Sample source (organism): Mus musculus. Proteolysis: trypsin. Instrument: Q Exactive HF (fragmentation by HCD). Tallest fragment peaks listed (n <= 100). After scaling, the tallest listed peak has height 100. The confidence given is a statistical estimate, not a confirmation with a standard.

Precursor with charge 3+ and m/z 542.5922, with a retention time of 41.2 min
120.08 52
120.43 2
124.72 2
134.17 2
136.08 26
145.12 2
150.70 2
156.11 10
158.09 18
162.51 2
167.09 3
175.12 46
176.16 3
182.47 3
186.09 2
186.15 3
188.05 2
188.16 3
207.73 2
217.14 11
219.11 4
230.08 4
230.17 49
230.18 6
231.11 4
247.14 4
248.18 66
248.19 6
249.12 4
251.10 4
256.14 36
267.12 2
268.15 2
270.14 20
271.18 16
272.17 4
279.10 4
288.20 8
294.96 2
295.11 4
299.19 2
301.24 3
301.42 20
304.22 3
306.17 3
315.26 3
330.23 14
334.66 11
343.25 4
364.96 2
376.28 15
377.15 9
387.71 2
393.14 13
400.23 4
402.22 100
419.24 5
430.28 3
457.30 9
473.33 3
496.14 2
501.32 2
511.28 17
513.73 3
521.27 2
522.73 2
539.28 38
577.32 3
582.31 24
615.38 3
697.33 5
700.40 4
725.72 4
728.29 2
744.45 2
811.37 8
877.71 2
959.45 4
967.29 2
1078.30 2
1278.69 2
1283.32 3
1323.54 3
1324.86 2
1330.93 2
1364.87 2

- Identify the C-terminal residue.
  That is arginine (R).

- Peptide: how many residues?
  It contains 11 residues.

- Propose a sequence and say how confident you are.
  (tmt)-GDHEFNDYMIR 0.99

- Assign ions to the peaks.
  120.08 immonium F | 136.08 immonium Y | 158.09 y1-NH3 | 175.12 y1 | 230.08 int(ND) | 230.17 whole tag | 251.10 int(DY-CO) | 267.12 int(YM-CO) | 270.14 b3^2 | 271.18 y2-NH3 | 279.10 int(DY) | 288.20 y2 | 295.11 int(YM) | 334.66 b4^2 | 377.15 int(FND) | 393.14 int(NDY) | 402.22 b2 | 419.24 y3 | 511.28 a3 | 513.73 b7-H2O^2 | 521.27 b3-H2O | 522.73 b7^2 | 539.28 b3 | 582.31 y4 | 697.33 y5 | 811.37 y6

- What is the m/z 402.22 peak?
  m/z 402.22 is assigned as b2, that is, the first 2 residues (GD), charge 1+.

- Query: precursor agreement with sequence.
  Calculated m/z: 542.5908; error: +2.5 ppm.

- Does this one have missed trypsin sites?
  None present.